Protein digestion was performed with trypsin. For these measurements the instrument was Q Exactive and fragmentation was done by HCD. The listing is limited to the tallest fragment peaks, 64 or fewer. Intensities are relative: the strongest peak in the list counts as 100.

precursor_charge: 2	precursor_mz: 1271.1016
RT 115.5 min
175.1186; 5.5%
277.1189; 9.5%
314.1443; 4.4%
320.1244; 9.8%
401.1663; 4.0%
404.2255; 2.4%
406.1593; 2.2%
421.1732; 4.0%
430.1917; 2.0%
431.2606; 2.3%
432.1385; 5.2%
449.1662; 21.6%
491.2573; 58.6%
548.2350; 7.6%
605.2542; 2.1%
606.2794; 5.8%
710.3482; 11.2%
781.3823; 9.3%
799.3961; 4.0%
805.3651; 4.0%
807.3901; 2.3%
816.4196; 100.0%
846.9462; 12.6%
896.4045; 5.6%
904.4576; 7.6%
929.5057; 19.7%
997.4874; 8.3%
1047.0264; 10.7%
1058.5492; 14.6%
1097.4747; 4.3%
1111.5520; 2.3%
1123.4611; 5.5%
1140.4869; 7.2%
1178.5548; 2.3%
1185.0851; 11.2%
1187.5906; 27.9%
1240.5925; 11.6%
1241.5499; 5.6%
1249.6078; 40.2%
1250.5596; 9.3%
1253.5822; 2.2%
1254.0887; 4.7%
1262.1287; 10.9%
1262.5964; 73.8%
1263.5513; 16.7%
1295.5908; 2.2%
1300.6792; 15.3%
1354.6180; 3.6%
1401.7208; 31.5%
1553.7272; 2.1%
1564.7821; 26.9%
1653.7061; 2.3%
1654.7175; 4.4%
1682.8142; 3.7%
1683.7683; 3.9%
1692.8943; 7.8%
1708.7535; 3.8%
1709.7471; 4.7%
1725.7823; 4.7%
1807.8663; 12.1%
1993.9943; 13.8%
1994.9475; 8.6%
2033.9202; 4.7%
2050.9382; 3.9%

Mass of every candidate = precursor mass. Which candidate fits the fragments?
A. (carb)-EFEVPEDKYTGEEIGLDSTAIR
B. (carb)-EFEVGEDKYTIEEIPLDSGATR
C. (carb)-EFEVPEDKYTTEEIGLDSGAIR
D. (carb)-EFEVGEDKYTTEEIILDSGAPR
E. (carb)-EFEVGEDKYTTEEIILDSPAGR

Candidate B. Per candidate, the matched b and y ions number 10 for A, 28 for B, 9 for C, 18 for D and 18 for E.

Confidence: very likely
Assignments:
175.1186 → y1
277.1189 → int FE
320.1244 → b2
401.1663 → int VGED
404.2255 → y4
421.1732 → a3
430.1917 → int GEDK
449.1662 → b3
491.2573 → y5
548.2350 → b4
605.2542 → b5
606.2794 → y6
799.3961 → y8-17
816.4196 → y8
846.9462 → y15^2+
904.4576 → y16^2+
929.5057 → y9
997.4874 → y18^2+
1047.0264 → y19^2+
1058.5492 → y10
1111.5520 → y20^2+
1123.4611 → b9-17
1140.4869 → b9
1185.0851 → y21^2+
1187.5906 → y11
1241.5499 → b10
1262.5964 → precursor-17^2+
1300.6792 → y12
1354.6180 → b11
1401.7208 → y13
1564.7821 → y14
1692.8943 → y15
1708.7535 → b14-17
1709.7471 → b14-17 M+1
1725.7823 → b14
1993.9943 → y18
2033.9202 → b17-17
2050.9382 → b17